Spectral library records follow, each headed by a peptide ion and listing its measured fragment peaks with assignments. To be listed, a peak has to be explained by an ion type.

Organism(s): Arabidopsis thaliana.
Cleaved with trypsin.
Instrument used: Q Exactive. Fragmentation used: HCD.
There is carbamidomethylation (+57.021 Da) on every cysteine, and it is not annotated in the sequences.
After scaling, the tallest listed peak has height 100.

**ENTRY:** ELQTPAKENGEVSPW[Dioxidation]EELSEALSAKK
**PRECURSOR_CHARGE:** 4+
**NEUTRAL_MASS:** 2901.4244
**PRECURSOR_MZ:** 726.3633
#mz|Relative [%]|Ion
201.123|12|internal-LS
215.139|71|a2
225.123|17|b2-H2O
243.134|12|b2
275.207|15|y2
316.129|25|internal-PW[Dioxidation]
346.244|12|y3
353.181|46|b3-H2O
371.190|12|b3
433.273|23|y4
445.171|27|internal-PW[Dioxidation]E
454.224|25|b4-H2O
507.259|14|y13+++
546.360|17|y5
574.215|24|internal-PW[Dioxidation]EE
617.399|28|y6
746.444|21|y7
751.378|13|y13-H2O++
760.385|100|y13++
803.899|52|y14++
811.066|14|y22+++
833.472|89|y8
844.749|12|y23+++
853.437|12|y15++
946.566|36|y9
1075.596|25|y10
1204.653|28|y11
1422.710|15|y12
1519.757|41|y13
1606.790|10|y14
//
Assignment confidence: probable, 90%